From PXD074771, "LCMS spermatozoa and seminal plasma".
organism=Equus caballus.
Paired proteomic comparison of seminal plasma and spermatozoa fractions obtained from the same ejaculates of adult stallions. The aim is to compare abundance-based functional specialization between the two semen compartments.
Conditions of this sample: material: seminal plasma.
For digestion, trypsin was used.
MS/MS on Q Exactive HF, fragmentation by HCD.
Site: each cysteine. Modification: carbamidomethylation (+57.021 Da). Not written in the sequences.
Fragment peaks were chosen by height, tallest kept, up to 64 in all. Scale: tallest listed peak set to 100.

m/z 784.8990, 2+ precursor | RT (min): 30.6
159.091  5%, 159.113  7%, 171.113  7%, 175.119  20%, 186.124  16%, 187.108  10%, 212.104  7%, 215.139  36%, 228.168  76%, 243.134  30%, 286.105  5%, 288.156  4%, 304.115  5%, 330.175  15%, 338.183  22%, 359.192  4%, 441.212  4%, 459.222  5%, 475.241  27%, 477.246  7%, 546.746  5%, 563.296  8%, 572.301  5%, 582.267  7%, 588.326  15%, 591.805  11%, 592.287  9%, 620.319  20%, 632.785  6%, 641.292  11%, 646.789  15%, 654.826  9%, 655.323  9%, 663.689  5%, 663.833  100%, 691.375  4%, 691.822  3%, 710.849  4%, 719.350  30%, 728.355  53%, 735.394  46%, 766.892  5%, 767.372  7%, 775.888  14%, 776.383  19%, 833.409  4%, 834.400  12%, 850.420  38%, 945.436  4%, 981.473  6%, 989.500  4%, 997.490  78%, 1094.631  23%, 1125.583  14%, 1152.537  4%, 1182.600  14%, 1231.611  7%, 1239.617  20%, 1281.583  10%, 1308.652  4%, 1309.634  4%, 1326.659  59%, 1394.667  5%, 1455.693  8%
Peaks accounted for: y(1) = 175.119; internal GK = 186.124; a(2) = 215.139; b(2) = 243.134; internal SGGK = 330.175; y(2) = 338.183; y(3) = 475.241; y(8)^2 = 563.296; b(6) = 572.301; y(4) = 588.326; y(9)^2 = 591.805; y(10)^2 = 620.319; y(11)-H2O^2 = 654.826; y(11)-NH3^2 = 655.323; y(11)^2 = 663.833; y(12)-H2O^2 = 719.350; y(12)^2 = 728.355; y(5) = 735.394; p-H2O^2 = 775.888; p-NH3^2 = 776.383; b(8) = 834.400; y(6) = 850.420; b(9) = 981.473; y(7) = 997.490; y(8) = 1125.583; y(9) = 1182.600; b(11) = 1231.611; y(10) = 1239.617; y(11)-H2O = 1308.652; y(11)-NH3 = 1309.634; y(11) = 1326.659; b(12) = 1394.667; y(12) = 1455.693
Call: IESGGKFDFLHYR
Probability: 99%
Other contenders: none found
Modified residues: none
Formula: C73H105N19O20
Theoretical neutral mass: 1567.7783 Da
Precursor mass error: +3.3 ppm
Matched intensity: 74%
Bond coverage: 12 of 12
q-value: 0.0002
Taxon: Equus caballus